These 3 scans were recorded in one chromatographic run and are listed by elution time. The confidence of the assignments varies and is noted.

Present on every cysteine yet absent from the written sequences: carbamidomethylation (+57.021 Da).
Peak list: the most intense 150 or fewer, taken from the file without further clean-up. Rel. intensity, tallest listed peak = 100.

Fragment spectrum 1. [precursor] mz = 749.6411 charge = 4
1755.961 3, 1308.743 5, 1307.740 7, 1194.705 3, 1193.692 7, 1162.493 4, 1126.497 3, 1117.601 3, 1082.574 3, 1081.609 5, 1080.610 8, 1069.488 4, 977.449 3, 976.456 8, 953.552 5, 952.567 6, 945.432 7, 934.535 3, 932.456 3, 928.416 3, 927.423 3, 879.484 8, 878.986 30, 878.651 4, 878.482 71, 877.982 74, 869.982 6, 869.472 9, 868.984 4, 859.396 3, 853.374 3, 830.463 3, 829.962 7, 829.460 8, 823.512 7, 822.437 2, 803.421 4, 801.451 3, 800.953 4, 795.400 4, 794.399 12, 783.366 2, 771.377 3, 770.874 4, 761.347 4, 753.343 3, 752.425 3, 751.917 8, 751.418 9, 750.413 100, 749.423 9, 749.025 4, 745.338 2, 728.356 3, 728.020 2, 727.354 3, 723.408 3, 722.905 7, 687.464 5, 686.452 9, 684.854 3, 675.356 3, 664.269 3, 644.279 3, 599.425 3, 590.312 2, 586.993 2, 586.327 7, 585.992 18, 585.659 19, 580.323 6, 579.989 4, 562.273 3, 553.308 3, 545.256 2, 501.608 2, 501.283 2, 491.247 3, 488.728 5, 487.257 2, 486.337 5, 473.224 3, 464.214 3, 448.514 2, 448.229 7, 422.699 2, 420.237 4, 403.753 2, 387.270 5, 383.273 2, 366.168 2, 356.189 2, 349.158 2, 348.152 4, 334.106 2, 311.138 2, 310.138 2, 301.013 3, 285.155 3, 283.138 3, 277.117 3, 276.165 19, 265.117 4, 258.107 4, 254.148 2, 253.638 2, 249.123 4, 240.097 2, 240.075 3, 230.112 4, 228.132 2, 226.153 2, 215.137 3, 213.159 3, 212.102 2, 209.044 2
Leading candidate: LTNGM[Oxidation]EVTTYIPGVGHNLQEHSIVLVR via the M+2 peak - very high
Calculated mass: 2992.5440 Da; Intensity explained: 54%; Taxon: Nitrospira moscoviensis
Labelled peaks:
213.16: IV internal
215.14: b2
228.13: NL internal
230.11: QE-CO internal
240.10: QE-H2O internal
254.15: PGV internal
258.11: QE internal
265.12: TY internal
334.11: GM[Oxidation]E internal
348.15: TTY-H2O internal
356.19: NLQ internal
366.17: TTY internal
387.27: y3
403.75: y7-NH3²⁺
448.23: PGVGH internal
486.34: y4
501.28: y13³⁺
553.31: y15³⁺
562.27: PGVGHN internal
585.66: y16³⁺
585.99: y16³⁺+i
586.33: y16³⁺+2i
599.43: y5
644.28: b6-H2O
686.45: y6
722.91: y12²⁺
723.41: y12²⁺+i
761.35: b7
800.95: y14²⁺
801.45: y14²⁺+i
823.51: y7
829.46: y15²⁺
829.96: y15²⁺+i
830.46: y15²⁺+2i
868.98: y16-H2O²⁺
869.47: y16-NH3²⁺
877.98: y16²⁺
878.48: y16²⁺+i
878.99: y16²⁺+2i
879.48: y16²⁺+3i
934.54: y17²⁺
945.43: b9-H2O
952.57: y8
1080.61: y9
1081.61: y9+i
1126.50: b10
1193.69: y10
1194.71: y10+i
1307.74: y11
1308.74: y11+i

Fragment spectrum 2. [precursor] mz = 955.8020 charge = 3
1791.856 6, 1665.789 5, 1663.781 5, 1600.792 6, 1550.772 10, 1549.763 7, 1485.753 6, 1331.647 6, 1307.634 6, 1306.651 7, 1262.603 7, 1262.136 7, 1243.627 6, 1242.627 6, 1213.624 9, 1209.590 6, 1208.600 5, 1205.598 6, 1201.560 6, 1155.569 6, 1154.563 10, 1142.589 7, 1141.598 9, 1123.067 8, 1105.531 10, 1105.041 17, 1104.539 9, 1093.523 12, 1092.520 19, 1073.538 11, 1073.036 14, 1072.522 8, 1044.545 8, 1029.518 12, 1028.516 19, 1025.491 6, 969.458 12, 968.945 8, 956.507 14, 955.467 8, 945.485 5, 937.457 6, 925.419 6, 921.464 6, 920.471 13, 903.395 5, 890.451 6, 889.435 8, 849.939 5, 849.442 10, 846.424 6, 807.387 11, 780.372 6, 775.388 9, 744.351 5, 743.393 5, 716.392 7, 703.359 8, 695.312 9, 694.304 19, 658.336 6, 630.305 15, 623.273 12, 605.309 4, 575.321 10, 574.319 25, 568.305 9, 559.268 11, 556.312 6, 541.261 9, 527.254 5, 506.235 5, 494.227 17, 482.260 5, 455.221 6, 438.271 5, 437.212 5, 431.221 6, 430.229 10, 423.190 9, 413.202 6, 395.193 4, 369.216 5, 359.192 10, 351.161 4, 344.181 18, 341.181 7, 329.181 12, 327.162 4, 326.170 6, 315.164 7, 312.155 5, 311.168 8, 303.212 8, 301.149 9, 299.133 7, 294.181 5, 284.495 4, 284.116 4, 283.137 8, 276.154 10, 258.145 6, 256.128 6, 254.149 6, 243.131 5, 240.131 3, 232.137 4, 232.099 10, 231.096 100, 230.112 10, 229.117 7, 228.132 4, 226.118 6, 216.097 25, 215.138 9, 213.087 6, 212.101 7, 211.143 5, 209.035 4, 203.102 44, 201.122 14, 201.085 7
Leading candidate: TEISQVGTISANN[Deamidated]DKTIGDLIAEAM[Oxidation]EK - low / TEISQVGTISAN[Deamidated]NDKTIGDLIAEAM[Oxidation]EK - very low
Localization is not certain.
Taxon: Nitrospira moscoviensis
Labelled peaks, taking the likeliest candidate:
201.09: AE internal
201.12: IS internal
203.10: a2
212.10: y3²⁺
213.09: b2-H2O
215.14: TI internal
216.10: SQ internal
228.13: QV internal
229.12: DL internal
231.10: b2
232.10: b2+i
243.13: EI internal
258.15: y2-H2O
276.15: y2
311.17: ISQ-H2O internal
315.16: SQV internal
326.17: b3-H2O
329.18: ISQ internal
344.18: b3
359.19: y3-CH4SO
395.19: y7-H2O²⁺
413.20: b4-H2O
423.19: y3
430.23: y4-CH4SO
494.23: y4
541.26: b5-H2O
559.27: b5
623.27: y5
630.31: y6-CH4SO
658.34: b6
694.30: y6
695.31: y6+i
743.39: y7-CH4SO
775.39: y14²⁺
780.37: b15²⁺
807.39: y7
920.47: y8
968.95: y18²⁺
1025.49: y19²⁺
1028.52: y10-CH4SO
1029.52: y10-CH4SO+i
1092.52: y10
1093.52: y10+i
1104.54: y21²⁺
1105.04: y21²⁺+i
1141.60: y11-CH4SO
1205.60: y11
1209.59: y23-NH3²⁺
1306.65: y12
1549.76: y14
1550.77: y14+i
1600.79: y15-CH4SO

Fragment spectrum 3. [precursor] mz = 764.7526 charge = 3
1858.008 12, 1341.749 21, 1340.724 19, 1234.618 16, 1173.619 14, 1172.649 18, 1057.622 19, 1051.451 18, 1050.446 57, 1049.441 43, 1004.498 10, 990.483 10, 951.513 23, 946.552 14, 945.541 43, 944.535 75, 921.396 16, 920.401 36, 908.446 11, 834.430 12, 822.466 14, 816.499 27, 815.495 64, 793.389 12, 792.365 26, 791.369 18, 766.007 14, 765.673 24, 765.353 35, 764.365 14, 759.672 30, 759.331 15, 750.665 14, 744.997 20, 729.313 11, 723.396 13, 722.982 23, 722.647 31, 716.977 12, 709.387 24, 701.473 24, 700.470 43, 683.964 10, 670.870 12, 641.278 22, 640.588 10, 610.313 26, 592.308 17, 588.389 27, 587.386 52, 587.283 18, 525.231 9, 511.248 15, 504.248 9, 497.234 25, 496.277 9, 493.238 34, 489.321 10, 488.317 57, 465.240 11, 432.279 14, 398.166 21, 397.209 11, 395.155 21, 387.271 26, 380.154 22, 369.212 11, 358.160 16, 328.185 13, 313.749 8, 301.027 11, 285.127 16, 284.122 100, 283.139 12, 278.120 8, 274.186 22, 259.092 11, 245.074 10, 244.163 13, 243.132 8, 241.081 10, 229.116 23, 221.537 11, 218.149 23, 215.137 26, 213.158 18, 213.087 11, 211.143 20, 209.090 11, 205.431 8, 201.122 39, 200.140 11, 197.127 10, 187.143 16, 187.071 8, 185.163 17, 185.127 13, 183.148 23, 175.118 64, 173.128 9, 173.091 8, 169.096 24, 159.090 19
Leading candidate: IGGPADVLVEPADIEDLVTLVR via the M+1 peak - very high
Calculated mass: 2290.2420 Da; Intensity explained: 45%; Taxon: Nitrospira moscoviensis
Labelled peaks:
175.12: y1
200.14: a3
274.19: y2
283.14: GGPA internal
284.12: PAD internal
285.13: PAD internal+i
328.19: DVL internal
358.16: DIE internal
387.27: y3
397.21: VEPA internal
488.32: y4
489.32: y4+i
493.24: b6-H2O
496.28: PADVL internal
511.25: b6
587.39: y5
588.39: y5+i
592.31: b7-H2O
610.31: b7
641.28: PADIED internal
670.87: y12²⁺
700.47: y6
701.47: y6+i
723.40: b8
815.50: y7
816.50: y7+i
822.47: b9
944.54: y8
945.54: y8+i
946.55: y8+2i
951.51: b10
1057.62: y9
1172.65: y10
1234.62: b13
1340.72: y12

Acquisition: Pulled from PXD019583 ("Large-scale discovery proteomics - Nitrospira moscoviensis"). The sample was sourced from Nitrospira moscoviensis. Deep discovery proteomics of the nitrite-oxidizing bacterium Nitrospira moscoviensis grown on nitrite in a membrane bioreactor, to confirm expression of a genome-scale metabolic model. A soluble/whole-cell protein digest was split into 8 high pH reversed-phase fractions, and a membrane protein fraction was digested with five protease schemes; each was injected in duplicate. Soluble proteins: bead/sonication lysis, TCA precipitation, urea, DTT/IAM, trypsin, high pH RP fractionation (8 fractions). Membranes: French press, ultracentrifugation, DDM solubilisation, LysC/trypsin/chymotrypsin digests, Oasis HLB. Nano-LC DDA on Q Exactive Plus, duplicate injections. Conditions of this sample: run type: fraction series; strain: M-1; genome: NZ_CP011801.1; material: cells; medium: NOB mineral salts medium with nitrite; setting: membrane bioreactor, steady state; extract: soluble protein fraction, high pH reversed-phase fractionated; fraction: high pH fraction 6. Digestion enzyme: trypsin.